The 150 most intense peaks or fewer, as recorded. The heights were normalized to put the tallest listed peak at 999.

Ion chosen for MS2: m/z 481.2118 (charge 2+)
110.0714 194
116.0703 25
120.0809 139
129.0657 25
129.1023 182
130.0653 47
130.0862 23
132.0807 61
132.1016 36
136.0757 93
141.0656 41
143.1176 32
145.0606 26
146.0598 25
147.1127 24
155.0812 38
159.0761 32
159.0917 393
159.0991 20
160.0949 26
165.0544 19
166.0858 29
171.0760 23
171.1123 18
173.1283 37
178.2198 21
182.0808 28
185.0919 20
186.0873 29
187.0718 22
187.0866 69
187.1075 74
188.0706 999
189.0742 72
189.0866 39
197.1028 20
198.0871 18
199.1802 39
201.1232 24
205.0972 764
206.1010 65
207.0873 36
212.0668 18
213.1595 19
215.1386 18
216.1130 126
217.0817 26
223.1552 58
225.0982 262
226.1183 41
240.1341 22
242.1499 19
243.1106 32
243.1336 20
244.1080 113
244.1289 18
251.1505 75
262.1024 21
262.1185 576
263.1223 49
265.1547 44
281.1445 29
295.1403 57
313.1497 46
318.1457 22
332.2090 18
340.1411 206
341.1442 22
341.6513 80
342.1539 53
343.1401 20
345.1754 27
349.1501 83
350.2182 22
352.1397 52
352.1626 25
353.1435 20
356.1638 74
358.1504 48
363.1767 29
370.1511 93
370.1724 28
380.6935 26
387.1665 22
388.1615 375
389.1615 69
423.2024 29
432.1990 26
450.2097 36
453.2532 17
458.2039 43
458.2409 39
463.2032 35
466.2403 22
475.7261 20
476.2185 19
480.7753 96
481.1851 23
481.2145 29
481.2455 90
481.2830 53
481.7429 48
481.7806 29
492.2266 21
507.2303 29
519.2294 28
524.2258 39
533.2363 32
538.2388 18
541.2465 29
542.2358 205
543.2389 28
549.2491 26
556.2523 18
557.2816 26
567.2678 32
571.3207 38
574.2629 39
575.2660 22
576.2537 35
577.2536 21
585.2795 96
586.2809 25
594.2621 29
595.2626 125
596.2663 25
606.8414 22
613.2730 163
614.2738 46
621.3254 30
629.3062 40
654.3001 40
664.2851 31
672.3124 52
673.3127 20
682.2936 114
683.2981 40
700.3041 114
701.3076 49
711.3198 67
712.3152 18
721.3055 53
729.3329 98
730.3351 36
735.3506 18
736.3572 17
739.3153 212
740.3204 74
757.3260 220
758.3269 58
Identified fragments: 110.07 H immonium; 129.07 internal GA; 136.08 Y immonium; 141.07 internal AS-H2O; 145.06 internal SG; 155.08 internal PG; 159.08 internal AS; 159.09 W immonium; 160.09 W immonium iso1; 187.09 y1-H2O; 197.10 a2; 205.10 y1; 206.10 y1 iso1; 207.09 b2-H2O; 225.10 b2; 226.12 internal PGA; 243.11 b4²⁺; 244.11 y2-H2O; 262.12 y2; 263.12 y2 iso1; 313.15 internal PGAS; 318.15 internal YPG; 341.65 b7-H2O²⁺; 342.15 b7-H2O²⁺ iso1; 349.15 y3; 370.15 b3-H2O; 370.17 internal PGASG; 388.16 b3; 389.16 b3 iso1; 481.21 parent²⁺; 524.23 b5-H2O; 542.24 b5; 543.24 b5 iso1; 556.25 y6-H2O; 574.26 y6; 575.27 y6 iso1; 585.28 a6; 586.28 a6 iso1; 595.26 b6-H2O; 596.27 b6-H2O iso1; 613.27 b6; 614.27 b6 iso1; 672.31 a7; 673.31 a7 iso1; 682.29 b7-H2O; 683.30 b7-H2O iso1; 700.30 b7; 701.31 b7 iso1; 729.33 a8; 730.34 a8 iso1; 739.32 b8-H2O; 740.32 b8-H2O iso1; 757.33 b8; 758.33 b8 iso1
Leading candidate: HSYPGASGW - 99%
Calculated monoisotopic mass: 960.4090 Da
Explained intensity: 55%
Backbone bonds with an ion: 7 of 8
Neutral mass: 960.409 Da

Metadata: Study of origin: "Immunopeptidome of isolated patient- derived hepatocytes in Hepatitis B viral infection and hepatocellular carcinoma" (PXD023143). Species: Homo sapiens. The sample: extract: HLA-I bound peptides (immunoprecipitation). No protease digestion was performed before the peptides were measured. Fragmentation was carried out by HCD, with Orbitrap Fusion Lumos as the instrument.